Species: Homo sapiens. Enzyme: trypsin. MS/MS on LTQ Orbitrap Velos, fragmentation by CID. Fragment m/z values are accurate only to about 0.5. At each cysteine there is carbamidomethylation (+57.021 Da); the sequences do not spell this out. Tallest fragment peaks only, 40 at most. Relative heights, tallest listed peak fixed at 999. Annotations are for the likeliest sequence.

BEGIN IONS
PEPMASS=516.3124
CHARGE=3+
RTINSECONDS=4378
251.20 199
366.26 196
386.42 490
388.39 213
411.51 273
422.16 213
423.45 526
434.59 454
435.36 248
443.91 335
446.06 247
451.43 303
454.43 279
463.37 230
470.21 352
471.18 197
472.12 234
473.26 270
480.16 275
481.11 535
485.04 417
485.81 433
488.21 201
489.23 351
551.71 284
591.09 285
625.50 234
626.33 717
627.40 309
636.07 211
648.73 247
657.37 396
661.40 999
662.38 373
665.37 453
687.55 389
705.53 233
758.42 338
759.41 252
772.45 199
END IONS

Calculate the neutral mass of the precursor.
The m/z less the proton mass (1.00728), all multiplied by 3, is 1545.915 Da.

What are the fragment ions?
y4: 451.43
y6 +PL: 661.40
y12²⁺: 705.53
b2 +HL: 251.20
b3 +D: 366.26
b5 +FL: 626.33
b6 +K(+4): 758.42
b7²⁺ +Q: 443.91
b5 iso1: 627.40
y6 iso1: 662.38

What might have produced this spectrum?
HLDFLK(+4)QPLATQK(+4)
Probability correct: 99%

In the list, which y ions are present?
y4, y6 and y12.

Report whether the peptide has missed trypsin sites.
There are none.

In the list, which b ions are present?
b2, b3, b5, b6 and b7.

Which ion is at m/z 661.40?
The ion at m/z 661.40 is y6, corresponding to the last 6 residues (PLATQK), charge 1+.